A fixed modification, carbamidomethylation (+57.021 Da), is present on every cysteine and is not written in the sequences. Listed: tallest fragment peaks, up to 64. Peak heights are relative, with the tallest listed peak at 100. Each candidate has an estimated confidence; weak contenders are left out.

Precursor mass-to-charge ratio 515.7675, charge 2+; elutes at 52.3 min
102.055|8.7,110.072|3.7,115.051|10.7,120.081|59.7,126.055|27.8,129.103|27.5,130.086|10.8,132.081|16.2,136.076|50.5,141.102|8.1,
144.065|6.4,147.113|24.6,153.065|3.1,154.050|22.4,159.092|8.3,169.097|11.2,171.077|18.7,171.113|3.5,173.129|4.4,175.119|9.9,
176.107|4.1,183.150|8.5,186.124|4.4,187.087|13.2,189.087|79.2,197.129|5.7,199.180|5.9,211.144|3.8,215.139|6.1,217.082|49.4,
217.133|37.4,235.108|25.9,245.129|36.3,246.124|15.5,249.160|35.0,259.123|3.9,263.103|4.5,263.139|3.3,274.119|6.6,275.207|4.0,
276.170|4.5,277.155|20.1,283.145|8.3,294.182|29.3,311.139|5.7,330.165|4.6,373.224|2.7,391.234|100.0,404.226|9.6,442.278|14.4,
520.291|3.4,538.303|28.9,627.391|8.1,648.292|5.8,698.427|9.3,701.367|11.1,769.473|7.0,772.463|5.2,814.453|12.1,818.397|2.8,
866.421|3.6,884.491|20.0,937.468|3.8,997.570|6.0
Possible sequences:
1. SEIYFPFK, low
2. SELYFPFK, low
Leucine and isoleucine cannot be told apart here.
What each peak is for the first candidate: 391.234 y3 | 189.087 a2 | 120.081 F immonium | 136.076 Y immonium | 217.082 b2 | 217.133 internal FP-CO | 245.129 internal FP | 294.182 y2 | 538.303 y4 | 129.103 y1-H2O | 147.113 y1 | 277.155 y2-NH3 | 814.453 y6 | 701.367 y5 | 130.086 y1-NH3 | 102.055 E immonium | 283.145 internal YF-CO | 311.139 internal YF | 330.165 b3 | 276.170 y2-H2O | 520.291 y4-H2O | 373.224 y3-H2O
Apparently also in the isolation window: SWYLIDAAGKPLGR (3+, m/z 516.29): 175.119 y1 | 274.119 b2 | 442.278 y4 | 627.391 y6 | 698.427 y7 | 769.473 y8 | 884.491 y9

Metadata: Experimental condition: organism: Treponema pedis; material: cell pellet. The proteins were cleaved with trypsin. The instrument in this experiment was Q Exactive.